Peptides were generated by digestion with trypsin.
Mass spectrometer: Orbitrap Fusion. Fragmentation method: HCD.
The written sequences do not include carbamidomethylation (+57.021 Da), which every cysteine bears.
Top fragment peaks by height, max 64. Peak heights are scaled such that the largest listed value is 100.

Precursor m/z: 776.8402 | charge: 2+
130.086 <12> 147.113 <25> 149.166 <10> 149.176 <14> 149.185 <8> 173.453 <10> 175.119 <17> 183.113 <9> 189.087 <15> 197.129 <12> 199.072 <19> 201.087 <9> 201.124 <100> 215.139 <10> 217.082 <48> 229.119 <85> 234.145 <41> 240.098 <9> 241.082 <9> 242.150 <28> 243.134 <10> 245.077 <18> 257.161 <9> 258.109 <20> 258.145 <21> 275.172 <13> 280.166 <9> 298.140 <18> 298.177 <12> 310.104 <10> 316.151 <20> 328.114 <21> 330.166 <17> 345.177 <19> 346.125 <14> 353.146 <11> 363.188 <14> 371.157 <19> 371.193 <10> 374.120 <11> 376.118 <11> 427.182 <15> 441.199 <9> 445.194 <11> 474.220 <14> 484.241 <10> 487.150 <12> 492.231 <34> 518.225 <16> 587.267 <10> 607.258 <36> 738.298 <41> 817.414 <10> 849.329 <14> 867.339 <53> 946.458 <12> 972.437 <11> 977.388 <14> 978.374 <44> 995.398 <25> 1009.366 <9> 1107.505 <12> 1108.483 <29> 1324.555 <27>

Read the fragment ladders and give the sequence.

With m/z 776.8402 and charge 2+, the precursor has a neutral mass of 1551.666 Da.

y series | from C-terminus | start H2O + H+ (19.018):
y1 147.113: +128.095 = K
y2 234.145: +87.032 = S
y3 363.188: +129.043 = E
y4 492.231: +129.043 = E
y5 607.258: +115.027 = D
y6 738.298: +131.040 = M
y7 867.339: +129.041 = E
y8 995.398: +128.059 = Q
y9 1108.483: +113.085 = L/I
y11 1324.555: +216.072 = a gap that could be D + T, or E + S
Last y ion to whole peptide (MH+): 228.12 = a gap that could be D + L/I, or E + V

The b ions, taken from the N-terminus, build up from a proton (1.007):
b2 229.119: +228.112 = a gap that could be D + L/I, or E + V, or M + P
b3 316.151: +87.032 = S
b4 445.194: +129.043 = E

Sequence with mass gaps: [gap 228.112]SELQEMDEESK. I and L are not distinguished.

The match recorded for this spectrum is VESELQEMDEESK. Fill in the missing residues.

228.112: VE, 228.111 by calculation
Peptide mass: 1551.661 Da (calculated).

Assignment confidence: almost certain
Matched peaks: 147.113 is y1 | 234.145 is y2 | 363.188 is y3 | 492.231 is y4 | 607.258 is y5 | 738.298 is y6 | 867.339 is y7 | 995.398 is y8 | 1108.483 is y9 | 1324.555 is y11 | 229.119 is b2 | 316.151 is b3 | 445.194 is b4 | 130.086 is y1-17 | 345.177 is y3-18 | 474.220 is y4-18 | 849.329 is y7-18 | 977.388 is y8-18 | 978.374 is y8-17 | 298.140 is b3-18 | 427.182 is b4-18 | 201.124 is a2 | 189.087 is internal-ES-28 | 199.072 is internal-ES-18 | 215.139 is internal-EL-28 | 217.082 is internal-ES | 240.098 is internal-QE-18 | 242.150 is internal-LQ | 243.134 is internal-EL | 245.077 is internal-DE | 258.109 is internal-QE | 328.114 is internal-ESE-18 | 330.166 is internal-SEL | 346.125 is internal-ESE | 371.193 is internal-ELQ | 374.120 is internal-DEE | 376.118 is internal-EMD